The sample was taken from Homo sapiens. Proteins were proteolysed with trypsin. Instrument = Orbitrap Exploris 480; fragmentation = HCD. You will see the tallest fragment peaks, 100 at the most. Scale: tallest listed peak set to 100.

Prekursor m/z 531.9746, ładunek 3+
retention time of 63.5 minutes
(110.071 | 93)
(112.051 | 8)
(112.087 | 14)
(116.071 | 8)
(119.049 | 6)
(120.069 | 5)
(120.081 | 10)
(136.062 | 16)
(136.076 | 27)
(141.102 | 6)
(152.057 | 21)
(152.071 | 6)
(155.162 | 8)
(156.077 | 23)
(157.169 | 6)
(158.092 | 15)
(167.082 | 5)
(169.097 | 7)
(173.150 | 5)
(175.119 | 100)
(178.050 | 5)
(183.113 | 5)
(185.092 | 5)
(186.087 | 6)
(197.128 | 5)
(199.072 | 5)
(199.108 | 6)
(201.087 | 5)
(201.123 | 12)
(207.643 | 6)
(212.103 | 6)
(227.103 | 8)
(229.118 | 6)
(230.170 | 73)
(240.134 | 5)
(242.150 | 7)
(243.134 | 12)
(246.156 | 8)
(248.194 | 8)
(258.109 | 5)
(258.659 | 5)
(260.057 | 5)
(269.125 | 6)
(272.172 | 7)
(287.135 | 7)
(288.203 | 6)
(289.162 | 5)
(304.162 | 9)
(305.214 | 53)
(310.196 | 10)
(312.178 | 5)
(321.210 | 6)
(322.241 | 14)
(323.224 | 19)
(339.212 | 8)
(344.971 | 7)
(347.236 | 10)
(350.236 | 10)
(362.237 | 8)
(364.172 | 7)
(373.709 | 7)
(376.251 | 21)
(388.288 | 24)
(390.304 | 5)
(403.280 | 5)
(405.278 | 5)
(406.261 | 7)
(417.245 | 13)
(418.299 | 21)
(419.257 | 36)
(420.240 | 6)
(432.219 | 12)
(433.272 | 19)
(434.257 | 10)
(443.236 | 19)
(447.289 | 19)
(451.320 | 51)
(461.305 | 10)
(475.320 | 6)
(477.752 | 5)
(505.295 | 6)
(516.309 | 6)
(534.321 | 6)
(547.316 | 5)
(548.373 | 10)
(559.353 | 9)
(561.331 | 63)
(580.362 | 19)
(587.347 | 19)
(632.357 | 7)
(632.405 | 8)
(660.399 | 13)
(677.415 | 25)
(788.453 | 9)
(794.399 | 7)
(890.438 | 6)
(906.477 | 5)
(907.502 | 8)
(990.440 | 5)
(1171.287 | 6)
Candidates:
  (tmtpro)-AANVQEPEK(tmtpro) 0.99
Calculated monoisotopic mass: 1592.9019 Da | Explained intensity: 22% | Backbone bonds with an ion: 8 of 8 | From protein: Ribosomal RNA processing protein 1 homolog A (RRP1, P56182) | Position in protein: 447-455 | Species: Homo sapiens | Measured neutral mass: 1592.902 Da | Order not fixed by the main ion series: none
Matched peaks:
ion	m/z
y(1)	451.320
y(2)	580.362
y(3)	677.415
y(3)^2	339.212
b(1)	376.251
b(2)	447.289
b(3)	561.331
b(4)	660.399
b(5)	788.453
a(4)	632.405
intact tag	305.214